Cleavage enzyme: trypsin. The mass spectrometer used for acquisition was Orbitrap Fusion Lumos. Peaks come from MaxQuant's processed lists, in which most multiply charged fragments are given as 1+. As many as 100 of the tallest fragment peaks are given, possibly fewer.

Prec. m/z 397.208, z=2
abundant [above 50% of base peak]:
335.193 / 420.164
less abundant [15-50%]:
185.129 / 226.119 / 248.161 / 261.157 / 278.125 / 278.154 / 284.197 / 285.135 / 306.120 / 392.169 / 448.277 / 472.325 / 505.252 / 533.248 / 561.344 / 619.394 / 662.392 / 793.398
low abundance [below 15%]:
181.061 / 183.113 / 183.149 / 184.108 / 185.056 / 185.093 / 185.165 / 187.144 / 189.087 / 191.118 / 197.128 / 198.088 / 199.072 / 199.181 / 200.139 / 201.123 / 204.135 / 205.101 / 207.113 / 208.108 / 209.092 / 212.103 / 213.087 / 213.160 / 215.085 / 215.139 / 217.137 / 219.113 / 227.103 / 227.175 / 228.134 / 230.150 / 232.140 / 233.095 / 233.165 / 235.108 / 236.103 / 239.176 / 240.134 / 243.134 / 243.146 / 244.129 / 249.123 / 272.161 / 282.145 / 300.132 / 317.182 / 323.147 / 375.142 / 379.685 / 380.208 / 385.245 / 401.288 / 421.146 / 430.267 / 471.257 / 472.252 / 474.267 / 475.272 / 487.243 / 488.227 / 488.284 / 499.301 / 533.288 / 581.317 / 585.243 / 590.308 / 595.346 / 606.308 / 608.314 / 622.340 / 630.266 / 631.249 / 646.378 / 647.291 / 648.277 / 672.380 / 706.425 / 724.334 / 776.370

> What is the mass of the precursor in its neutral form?
792.401 Da, obtained as 2 × (m/z − 1.00728).

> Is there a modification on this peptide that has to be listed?
Affirmative: cyclisation to pyroglutamate on the N-terminus.

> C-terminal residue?
Lysine, i.e. K.

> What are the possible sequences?
(pyro)-QSFLSTK - 0.99

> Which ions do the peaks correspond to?
- 248.161: y2
- 335.193: y3
- 448.277: y4
- 595.346: y5
- 199.072: b2
- 230.150: y2-18
- 317.182: y3-18
- 430.267: y4-18
- 181.061: b2-18

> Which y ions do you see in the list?
y2, y3, y4 and y5.

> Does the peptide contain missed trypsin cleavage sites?
No, none.

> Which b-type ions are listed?
b2.

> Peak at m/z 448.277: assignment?
m/z 448.277 is due to y4, that is, the last 4 residues (LSTK), charge 1+.